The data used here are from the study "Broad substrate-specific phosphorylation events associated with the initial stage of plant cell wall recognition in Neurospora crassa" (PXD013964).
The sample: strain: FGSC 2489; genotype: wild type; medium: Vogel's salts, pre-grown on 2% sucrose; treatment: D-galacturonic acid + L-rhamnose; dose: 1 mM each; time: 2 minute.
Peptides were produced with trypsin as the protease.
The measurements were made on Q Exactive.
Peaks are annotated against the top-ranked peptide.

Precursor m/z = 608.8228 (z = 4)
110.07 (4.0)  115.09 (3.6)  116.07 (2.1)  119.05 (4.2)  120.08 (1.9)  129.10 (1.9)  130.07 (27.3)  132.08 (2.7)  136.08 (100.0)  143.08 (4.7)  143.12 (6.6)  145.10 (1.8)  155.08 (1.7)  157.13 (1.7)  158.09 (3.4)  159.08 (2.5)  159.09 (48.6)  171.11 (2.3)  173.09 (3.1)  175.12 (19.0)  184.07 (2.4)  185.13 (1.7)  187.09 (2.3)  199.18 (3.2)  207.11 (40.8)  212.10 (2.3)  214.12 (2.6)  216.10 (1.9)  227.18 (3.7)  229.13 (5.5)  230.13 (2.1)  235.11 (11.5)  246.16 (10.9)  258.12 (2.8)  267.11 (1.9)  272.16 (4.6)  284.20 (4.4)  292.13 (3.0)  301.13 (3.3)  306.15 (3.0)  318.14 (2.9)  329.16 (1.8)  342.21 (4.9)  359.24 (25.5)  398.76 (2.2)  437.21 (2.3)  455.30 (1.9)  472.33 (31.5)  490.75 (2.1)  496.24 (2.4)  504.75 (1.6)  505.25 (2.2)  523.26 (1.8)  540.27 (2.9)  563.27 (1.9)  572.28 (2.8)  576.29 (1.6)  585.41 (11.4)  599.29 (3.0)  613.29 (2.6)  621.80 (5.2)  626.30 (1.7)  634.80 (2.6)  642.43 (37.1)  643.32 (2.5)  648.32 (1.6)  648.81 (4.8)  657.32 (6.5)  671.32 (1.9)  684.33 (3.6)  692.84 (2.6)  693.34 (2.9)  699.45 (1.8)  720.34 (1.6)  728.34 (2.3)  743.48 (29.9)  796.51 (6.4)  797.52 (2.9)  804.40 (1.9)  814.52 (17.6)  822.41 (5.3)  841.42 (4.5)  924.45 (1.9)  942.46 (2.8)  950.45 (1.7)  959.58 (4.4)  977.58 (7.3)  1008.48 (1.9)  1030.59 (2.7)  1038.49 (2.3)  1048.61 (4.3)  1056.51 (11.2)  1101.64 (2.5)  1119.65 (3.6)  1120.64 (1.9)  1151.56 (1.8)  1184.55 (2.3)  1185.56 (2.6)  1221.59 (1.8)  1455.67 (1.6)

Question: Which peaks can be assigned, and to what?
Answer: imm. H (110.07), int. AA-CO (115.09), imm. Y (136.08), int. AA (143.08), int. GI-CO (143.12), int. AT-CO (145.10), int. AT-H2O (155.08), int. LA-CO (157.13), y1-NH3 (158.09), int. TG (159.08), imm. W (159.09), int. GI (171.11), int. AT (173.09), y1 (175.12), int. LA (185.13), int. LL-CO (199.18), a2 (207.11), int. AAA (214.12), int. TN (216.10), int. LL (227.18), y2-NH3 (229.13), int. WA-CO (230.13), b2 (235.11), y2 (246.16), int. WA (258.12), int. EH (267.11), int. GLT (272.16), int. GLL (284.20), b3 (292.13), int. NW (301.13), int. AAY (306.15), int. WAA (329.16), y3-NH3 (342.21), y3 (359.24), y8-H2O²⁺ (398.76), int. GIEH (437.21), y4-NH3 (455.30), y4 (472.33), y5 (585.41), b11-NH3²⁺ (613.29), b11²⁺ (621.80), y6 (642.43), a6 (643.32), b12-H2O²⁺ (648.32), b12-NH3²⁺ (648.81), b12²⁺ (657.32), b6 (671.32), b13-NH3²⁺ (684.33), b13²⁺ (692.84), b13²⁺+i (693.34), b7 (728.34), y7 (743.48), y8-H2O (796.51), y8 (814.52), b8 (841.42), b9 (942.46), y9-H2O (959.58), y9 (977.58), y10 (1048.61), b10 (1056.51), y11-H2O (1101.64), y11 (1119.65)

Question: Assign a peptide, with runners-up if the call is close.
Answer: AYGIEHGLTNWAAAYATGLLLAR
Posterior probability: 99%

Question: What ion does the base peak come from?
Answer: What appears at m/z 136.08 is imm. Y, namely the immonium ion of tyrosine.

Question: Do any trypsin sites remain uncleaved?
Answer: No missed sites.

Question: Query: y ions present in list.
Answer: y1, y2, y3, y4, y5, y6, y7, y8, y9, y10 and y11.